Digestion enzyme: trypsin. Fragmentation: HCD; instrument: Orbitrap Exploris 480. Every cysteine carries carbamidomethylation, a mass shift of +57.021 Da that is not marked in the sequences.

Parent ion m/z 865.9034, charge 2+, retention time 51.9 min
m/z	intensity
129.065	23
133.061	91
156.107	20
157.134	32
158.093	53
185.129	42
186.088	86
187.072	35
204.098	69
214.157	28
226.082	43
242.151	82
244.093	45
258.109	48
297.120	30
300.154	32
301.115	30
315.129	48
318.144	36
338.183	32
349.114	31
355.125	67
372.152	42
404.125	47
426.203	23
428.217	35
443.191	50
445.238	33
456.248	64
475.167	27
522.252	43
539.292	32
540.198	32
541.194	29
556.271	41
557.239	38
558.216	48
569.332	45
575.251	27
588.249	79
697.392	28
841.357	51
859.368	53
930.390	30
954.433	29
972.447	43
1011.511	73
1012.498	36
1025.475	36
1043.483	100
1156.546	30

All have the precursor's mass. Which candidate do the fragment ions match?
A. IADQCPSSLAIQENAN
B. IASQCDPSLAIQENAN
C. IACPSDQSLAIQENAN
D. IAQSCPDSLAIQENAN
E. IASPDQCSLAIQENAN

Option A.

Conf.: confident
Matched peaks: 133.061: y1, 157.134: a2, 185.129: b2, 186.088: y2-H2O, 187.072: y2-NH3, 204.098: y2, 214.157: int. IQ-CO, 242.151: int. IQ, 244.093: int. DQ, 258.109: int. QE, 300.154: b3, 301.115: y3-NH3, 315.129: int. ADQ, 318.144: y3, 372.152: int. QEN, 404.125: int. DQC, 428.217: b4, 443.191: int. QENA, 456.248: int. PSSLA, 557.239: y5-H2O, 558.216: y5-NH3, 569.332: int. PSSLAI, 575.251: y5, 588.249: b5, 841.357: b8-H2O, 859.368: b8, 954.433: b9-H2O, 972.447: b9, 1025.475: b10-H2O, 1043.483: b10, 1156.546: b11